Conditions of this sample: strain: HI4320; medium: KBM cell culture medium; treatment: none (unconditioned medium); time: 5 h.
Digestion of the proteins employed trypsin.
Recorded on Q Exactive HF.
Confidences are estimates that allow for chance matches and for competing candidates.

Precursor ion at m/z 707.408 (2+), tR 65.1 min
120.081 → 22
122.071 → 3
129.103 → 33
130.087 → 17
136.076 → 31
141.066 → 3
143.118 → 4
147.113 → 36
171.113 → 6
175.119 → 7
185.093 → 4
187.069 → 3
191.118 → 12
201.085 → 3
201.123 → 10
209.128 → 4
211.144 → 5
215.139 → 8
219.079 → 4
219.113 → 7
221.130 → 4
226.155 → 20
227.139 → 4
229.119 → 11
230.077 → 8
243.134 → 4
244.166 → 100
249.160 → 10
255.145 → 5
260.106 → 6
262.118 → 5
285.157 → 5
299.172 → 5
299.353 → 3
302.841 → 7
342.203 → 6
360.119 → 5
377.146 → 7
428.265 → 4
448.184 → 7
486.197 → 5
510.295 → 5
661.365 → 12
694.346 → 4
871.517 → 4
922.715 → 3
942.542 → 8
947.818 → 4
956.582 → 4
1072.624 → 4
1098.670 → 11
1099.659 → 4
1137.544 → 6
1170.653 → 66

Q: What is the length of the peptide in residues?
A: 12 residues.

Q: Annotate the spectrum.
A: 244.166 -> y2, 1170.653 -> b10, 147.113 -> y1, 129.103 -> y1-H2O, 136.076 -> Y immonium, 226.155 -> y2-H2O, 130.087 -> y1-NH3, 661.365 -> b5, 229.119 -> b2, 201.123 -> a2, 215.139 -> internal-EI-CO, 342.203 -> b3, 211.144 -> internal-PL, 510.295 -> internal-PLIAD, 1072.624 -> y9, 243.134 -> internal-EI, 227.139 -> y2-NH3

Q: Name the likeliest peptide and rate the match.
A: VEIYRPLIADPK
Confidence in the match: 98%

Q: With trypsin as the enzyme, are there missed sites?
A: Zero.

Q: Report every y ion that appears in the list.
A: y1, y2 and y9.

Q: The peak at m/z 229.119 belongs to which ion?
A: mz=229.119; ion=b2; description=the first 2 residues (VE), charge 1+